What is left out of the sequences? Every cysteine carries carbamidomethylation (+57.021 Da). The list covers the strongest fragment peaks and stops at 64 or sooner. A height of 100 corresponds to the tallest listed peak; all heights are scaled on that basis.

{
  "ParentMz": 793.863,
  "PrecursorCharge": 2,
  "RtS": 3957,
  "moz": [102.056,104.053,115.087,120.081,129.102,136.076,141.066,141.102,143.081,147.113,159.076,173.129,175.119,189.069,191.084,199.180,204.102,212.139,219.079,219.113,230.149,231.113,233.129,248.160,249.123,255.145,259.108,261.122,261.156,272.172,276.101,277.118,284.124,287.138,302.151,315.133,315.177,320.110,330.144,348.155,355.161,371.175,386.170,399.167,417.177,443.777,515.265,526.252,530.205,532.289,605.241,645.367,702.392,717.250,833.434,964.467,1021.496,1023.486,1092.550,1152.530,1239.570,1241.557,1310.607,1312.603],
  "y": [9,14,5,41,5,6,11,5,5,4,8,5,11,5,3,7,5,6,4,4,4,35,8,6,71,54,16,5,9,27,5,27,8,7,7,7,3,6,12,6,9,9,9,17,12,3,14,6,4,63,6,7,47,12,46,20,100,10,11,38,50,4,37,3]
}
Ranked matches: {"EFASMGMMGLPYPR": "99%"}
Mods: none; Calculated monoisotopic mass: 1585.7091 Da; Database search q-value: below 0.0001; Source protein: Cyclohex-1-ene-1-carbonyl-CoA dehydrogenase (FUT82_13575, A0A0B7GZ80); Residues the ladder does not order: E1-F2, P11-Y12
What each peak is:
  102.056 a1+
  104.053 Imm-M
  120.081 Imm-F
  136.076 Imm-Y
  141.066 int(AS-H2O)
  159.076 int(AS)
  175.119 y1+
  189.069 int(MG)
  191.084 int(SM-CO)
  219.079 int(SM)
  219.113 int(FA)
  233.129 int(PY-CO)
  249.123 a2+
  255.145 y2-NH3+
  259.108 b2-H2O+
  261.122 int(PY)
  272.172 y2+
  276.101 int(SMG)
  277.118 b2+
  302.151 int(MGL)
  320.110 int(MGM)
  330.144 b3-H2O+
  348.155 b3+
  417.177 b4-H2O+
  515.265 y4-NH3+
  532.289 y4+
  605.241 b6-H2O+
  645.367 y5+
  702.392 y6+
  833.434 y7+
  964.467 y8+
  1021.496 y9+
  1152.530 y10+
  1239.570 y11+
  1310.607 y12+

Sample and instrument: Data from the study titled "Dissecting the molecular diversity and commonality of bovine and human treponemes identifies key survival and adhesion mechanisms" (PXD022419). Experimental condition: material: cell pellet. Proteolysis was carried out with trypsin. Data were collected on Q Exactive.